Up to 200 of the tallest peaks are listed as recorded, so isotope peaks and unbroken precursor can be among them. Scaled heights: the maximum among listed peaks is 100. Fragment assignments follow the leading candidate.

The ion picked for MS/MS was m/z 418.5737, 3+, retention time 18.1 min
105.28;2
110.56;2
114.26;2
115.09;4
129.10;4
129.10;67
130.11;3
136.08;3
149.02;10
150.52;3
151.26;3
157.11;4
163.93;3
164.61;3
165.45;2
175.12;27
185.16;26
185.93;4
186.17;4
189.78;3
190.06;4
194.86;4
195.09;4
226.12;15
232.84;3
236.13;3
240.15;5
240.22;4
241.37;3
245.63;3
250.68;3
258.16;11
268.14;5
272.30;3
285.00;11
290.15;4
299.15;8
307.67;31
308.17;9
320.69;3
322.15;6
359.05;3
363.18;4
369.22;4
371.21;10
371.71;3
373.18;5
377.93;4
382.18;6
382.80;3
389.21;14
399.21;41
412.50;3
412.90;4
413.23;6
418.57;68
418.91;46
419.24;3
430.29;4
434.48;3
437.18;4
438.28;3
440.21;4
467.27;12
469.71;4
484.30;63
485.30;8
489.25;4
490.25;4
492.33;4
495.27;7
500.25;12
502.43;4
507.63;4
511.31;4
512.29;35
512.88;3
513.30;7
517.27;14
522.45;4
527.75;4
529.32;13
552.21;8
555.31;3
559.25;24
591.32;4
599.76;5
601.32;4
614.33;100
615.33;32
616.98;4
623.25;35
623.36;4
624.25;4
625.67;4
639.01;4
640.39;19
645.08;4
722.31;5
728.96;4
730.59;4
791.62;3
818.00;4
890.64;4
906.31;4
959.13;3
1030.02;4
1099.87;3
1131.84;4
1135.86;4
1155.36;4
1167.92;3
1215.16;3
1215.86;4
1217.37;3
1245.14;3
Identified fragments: y1 +R (175.12), y2 +D (290.15), y3 +V (389.21), y4 +Q (517.27), y5 +P (614.33), y5(2+) (307.67), b3 +RQN (399.21), b4 +I (512.29), b5 +K (640.39), b6(2+) +P (369.22), y1-H2O (157.11), y4-NH3 (500.25), y5-NH3(2+) (299.15), b2-NH3 (268.14), b3-NH3 (382.18), b4-NH3 (495.27), b5-NH3 (623.36), a3 (371.21), a4 (484.30), precursor-NH3(3+) (412.90), precursor(3+) (418.57), internal PQVD (440.21), y5(2+) iso1 (308.17), precursor(3+) iso1 (418.91), precursor(3+) iso2 (419.24), a4 iso1 (485.30), b4 iso1 (513.30), y5 iso1 (615.33)
Leading candidate: RQNIKPQVDR 99%
Formula: C52H92N20O16
Calculated monoisotopic mass: 1252.7000 Da
Error: -0.6 ppm
Bond coverage: 7 of 9
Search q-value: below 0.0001
From protein: Adenosylhomocysteinase (CHLRE_03g204250v5, A8IXE0)
Precursor neutral mass: 1252.699 Da
Order not fixed by the main ion series: R1-N3

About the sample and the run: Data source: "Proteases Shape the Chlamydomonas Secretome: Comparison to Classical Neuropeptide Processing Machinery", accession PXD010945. Material from Chlamydomonas reinhardtii was analysed. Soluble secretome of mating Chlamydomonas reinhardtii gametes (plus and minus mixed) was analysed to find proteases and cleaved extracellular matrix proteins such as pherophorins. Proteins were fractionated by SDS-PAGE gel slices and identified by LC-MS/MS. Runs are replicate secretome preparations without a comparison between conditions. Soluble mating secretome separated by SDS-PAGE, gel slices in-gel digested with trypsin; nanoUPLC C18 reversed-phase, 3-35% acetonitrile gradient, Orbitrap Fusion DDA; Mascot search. Experimental condition: material: soluble secretome of mating gametes; extract: SDS-PAGE gel slice, tryptic digest. Digested with trypsin. Measured on Orbitrap Fusion.